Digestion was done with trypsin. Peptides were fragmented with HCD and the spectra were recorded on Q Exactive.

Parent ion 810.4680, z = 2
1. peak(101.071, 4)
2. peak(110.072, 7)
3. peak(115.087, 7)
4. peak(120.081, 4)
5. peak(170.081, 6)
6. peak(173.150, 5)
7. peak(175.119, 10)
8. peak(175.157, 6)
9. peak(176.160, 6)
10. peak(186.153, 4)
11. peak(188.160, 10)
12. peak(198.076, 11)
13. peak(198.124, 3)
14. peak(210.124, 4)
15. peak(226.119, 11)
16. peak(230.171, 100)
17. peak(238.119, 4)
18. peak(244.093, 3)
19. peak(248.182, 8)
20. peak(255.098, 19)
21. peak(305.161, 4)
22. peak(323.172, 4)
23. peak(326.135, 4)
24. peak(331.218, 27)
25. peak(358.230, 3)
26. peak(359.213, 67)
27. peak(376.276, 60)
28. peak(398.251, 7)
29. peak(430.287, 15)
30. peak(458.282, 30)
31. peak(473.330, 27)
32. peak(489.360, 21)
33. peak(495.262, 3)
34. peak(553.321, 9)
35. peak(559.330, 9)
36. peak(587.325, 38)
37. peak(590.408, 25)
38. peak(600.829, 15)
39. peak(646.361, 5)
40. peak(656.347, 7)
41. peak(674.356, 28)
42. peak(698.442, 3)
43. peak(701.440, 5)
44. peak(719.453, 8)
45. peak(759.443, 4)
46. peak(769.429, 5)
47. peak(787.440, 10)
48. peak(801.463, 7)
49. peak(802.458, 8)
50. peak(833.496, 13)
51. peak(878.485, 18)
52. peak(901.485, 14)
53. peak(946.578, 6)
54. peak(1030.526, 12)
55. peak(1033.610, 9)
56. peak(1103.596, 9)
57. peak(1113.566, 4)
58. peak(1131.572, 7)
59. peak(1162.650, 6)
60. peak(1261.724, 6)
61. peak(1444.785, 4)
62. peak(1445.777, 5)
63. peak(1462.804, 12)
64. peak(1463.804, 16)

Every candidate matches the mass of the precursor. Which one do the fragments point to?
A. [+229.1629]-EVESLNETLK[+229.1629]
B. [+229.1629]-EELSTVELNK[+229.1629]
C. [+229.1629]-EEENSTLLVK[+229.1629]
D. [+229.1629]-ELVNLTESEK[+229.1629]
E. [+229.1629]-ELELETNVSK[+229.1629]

Option: A; peptide: [+229.1629]-EVESLNETLK[+229.1629]. b and y ions that find a matching peak: 17 for A, 3 for B, 3 for C, 3 for D and 3 for E.

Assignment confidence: almost certain, 99%
Ions assigned: 230.171 [whole tag] | 244.093 [int(NE)] | 331.218 [a1] | 359.213 [b1] | 376.276 [y1] | 430.287 [a2] | 458.282 [b2] | 489.360 [y2] | 559.330 [a3] | 587.325 [b3] | 590.408 [y3] | 646.361 [a4] | 656.347 [b4-H2O] | 674.356 [b4] | 701.440 [y4-H2O] | 719.453 [y4] | 759.443 [a5] | 769.429 [b5-H2O] | 787.440 [b5] | 801.463 [precursor-H2O^2] | 833.496 [y5] | 901.485 [b6] | 946.578 [y6] | 1030.526 [b7] | 1033.610 [y7] | 1113.566 [b8-H2O] | 1131.572 [b8] | 1162.650 [y8] | 1261.724 [y9]